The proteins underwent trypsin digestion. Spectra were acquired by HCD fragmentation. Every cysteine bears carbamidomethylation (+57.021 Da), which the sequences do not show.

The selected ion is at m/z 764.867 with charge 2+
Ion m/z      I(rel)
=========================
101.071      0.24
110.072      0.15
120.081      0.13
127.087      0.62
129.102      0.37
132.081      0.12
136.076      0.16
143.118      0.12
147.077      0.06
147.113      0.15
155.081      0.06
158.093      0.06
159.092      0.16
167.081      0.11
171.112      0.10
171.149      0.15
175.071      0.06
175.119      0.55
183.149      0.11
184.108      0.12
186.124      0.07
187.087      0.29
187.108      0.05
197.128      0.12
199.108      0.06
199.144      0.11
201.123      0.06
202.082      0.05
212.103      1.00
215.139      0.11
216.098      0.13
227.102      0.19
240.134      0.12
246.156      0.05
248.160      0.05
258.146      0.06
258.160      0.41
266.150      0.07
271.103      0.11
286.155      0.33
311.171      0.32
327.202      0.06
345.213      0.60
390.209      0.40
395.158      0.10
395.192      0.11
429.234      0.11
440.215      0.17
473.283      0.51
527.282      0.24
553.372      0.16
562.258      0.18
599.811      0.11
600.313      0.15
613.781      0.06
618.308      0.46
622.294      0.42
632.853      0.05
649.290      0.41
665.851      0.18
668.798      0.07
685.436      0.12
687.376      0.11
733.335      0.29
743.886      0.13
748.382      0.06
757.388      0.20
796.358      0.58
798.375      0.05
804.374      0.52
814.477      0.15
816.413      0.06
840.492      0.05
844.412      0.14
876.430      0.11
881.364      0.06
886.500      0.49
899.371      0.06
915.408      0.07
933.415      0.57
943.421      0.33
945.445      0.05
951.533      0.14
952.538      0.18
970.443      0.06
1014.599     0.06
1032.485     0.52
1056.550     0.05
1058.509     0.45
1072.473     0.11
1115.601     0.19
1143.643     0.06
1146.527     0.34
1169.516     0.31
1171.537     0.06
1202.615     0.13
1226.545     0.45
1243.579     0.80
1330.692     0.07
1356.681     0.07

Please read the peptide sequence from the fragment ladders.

The 2+ precursor ion, m/z 764.867, has neutral mass 1527.719 Da.

With water plus a proton (19.018) as the starting point, the y ladder from the C-terminus reads:
y1 147.113: +128.095 = K
y2 248.160: +101.047 = T
y3 345.213: +97.053 = P
y 618.308: +273.095 = maybe C(+57.02) + L/I, or S + W; order not shown
y 733.335: +115.027 = D
y 804.374: +71.039 = A
y 933.415: +129.041 = E
y 1032.485: +99.070 = V
y 1146.527: +114.042 = N
y 1243.579: +97.052 = P
Step from the last y ion to MH+: 285.15 = maybe E + R, or V + W; order not shown

Reading, N- to C-terminus: [gap 285.15]PNVEAD[gap 273.095]PTK (unresolved stretches are given as masses).

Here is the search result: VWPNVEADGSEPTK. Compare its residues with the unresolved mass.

The gap of 285.15 is VW, calculated 285.148.
The gap of 273.095 is GSE, calculated 273.096.
The whole peptide comes to 1527.721 Da, against 1527.719 measured.

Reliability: confident, 99%
Annotation:
y1: 147.113
y2: 248.160
y3: 345.213
y6: 618.308
y7: 733.335
y8: 804.374
y9: 933.415
y10: 1032.485
y11: 1146.527
y12: 1243.579
y12^2+: 622.294
b2: 286.155
y1-18: 129.102
y3-18: 327.202
y9-18: 915.408
y12-17: 1226.545
y12-17^2+: 613.781
a2: 258.160
int. PNV: 311.171
int. PNVE: 440.215
imm(W): 159.092
Probably mixed in: VVSQYHELVVQAR (2+, m/z 764.42): y1 175.119, b2 199.144, y2 246.156, y4 473.283, y6 685.436, y7 814.477, y8 951.533